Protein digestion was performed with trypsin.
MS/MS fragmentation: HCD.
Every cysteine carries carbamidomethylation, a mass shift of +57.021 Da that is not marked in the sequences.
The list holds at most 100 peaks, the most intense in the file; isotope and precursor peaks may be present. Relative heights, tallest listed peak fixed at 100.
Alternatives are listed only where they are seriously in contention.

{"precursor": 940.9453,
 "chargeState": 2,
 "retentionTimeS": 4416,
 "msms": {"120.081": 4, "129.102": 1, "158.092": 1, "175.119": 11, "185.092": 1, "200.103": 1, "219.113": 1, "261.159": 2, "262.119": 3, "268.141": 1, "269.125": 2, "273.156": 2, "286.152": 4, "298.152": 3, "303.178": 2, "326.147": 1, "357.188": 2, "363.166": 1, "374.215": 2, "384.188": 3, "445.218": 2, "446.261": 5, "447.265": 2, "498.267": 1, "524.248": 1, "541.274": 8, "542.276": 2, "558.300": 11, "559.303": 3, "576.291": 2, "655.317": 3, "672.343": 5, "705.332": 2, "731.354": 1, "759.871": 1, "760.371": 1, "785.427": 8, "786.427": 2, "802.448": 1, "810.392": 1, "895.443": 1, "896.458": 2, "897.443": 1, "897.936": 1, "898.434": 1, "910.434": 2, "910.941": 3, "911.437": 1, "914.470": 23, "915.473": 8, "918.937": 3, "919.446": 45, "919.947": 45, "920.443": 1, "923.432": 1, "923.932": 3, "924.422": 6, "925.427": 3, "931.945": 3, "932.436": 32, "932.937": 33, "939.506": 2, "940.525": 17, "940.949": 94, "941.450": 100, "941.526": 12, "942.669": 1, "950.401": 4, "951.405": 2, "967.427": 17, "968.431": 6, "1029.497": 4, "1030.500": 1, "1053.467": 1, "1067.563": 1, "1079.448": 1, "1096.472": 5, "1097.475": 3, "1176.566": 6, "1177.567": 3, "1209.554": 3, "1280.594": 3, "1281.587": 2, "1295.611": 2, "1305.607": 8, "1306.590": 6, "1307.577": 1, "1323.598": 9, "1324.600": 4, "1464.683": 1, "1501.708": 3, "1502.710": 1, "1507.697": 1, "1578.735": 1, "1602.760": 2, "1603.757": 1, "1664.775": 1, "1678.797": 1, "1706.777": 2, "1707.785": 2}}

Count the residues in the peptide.
16 amino acid residues.

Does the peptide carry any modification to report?
Yes, the peptide is modified: carbamylation on the N-terminus.

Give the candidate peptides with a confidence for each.
(+43.01)-AFTGREFDELNPSAQR - 0.99

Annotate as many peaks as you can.
941.450 -> prec²⁺ isotope; 940.949 -> prec²⁺; 932.937 -> prec-NH3²⁺ isotope; 932.436 -> prec-NH3²⁺; 914.470 -> y8; 967.427 -> b8; 558.300 -> y5; 175.119 -> y1; 1323.598 -> b11; 541.274 -> y5-NH3; 915.473 -> y8 isotope; 785.427 -> y7; 1305.607 -> y11; 1176.566 -> y10; 968.431 -> b8 isotope; 672.343 -> y6; 1096.472 -> b9; 120.081 -> imm(F); 1324.600 -> b11 isotope; 1029.497 -> y9; 950.401 -> b8-NH3; 286.152 -> y2-NH3; 1209.554 -> b10; 931.945 -> prec-H2O²⁺; 655.317 -> y6-NH3; 1501.708 -> y13-NH3; 262.119 -> b2; 384.188 -> PSAQ internal; 559.303 -> y5 isotope; 1177.567 -> y10 isotope; 1097.475 -> b9 isotope; 576.291 -> b5; 896.458 -> y8-H2O; 357.188 -> y3-NH3; 374.215 -> y3; 1602.760 -> y14-NH3; 951.405 -> b8-NH3 isotope; 705.332 -> b6; 1707.785 -> b15 isotope; 1706.777 -> b15; 303.178 -> y2; 786.427 -> y7 isotope; 542.276 -> y5-NH3 isotope; 1295.611 -> a11; 897.443 -> y8-NH3; 759.871 -> y13²⁺; 1502.710 -> y13-NH3 isotope; 185.092 -> PS internal; 363.166 -> b3; 1030.500 -> y9 isotope; 810.392 -> y14²⁺; 1079.448 -> b9-NH3; 731.354 -> y12²⁺; 1603.757 -> y14-NH3 isotope; 760.371 -> y13²⁺ isotope; 200.103 -> AQ internal; 158.092 -> y1-NH3

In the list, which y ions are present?
y1, y2, y3, y5, y6, y7, y8, y9, y10, y11, y12, y13 and y14.

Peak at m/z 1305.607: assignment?
The peak at m/z 1305.607 comes from y11, that is, the last 11 residues (EFDELNPSAQR), charge 1+.

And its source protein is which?
Sarcoplasmic/endoplasmic reticulum calcium ATPase 2 (ATP2A2, P16615), residues 651 to 666.

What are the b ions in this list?
b2, b3, b5, b6, b8, b9, b10, b11 and b15.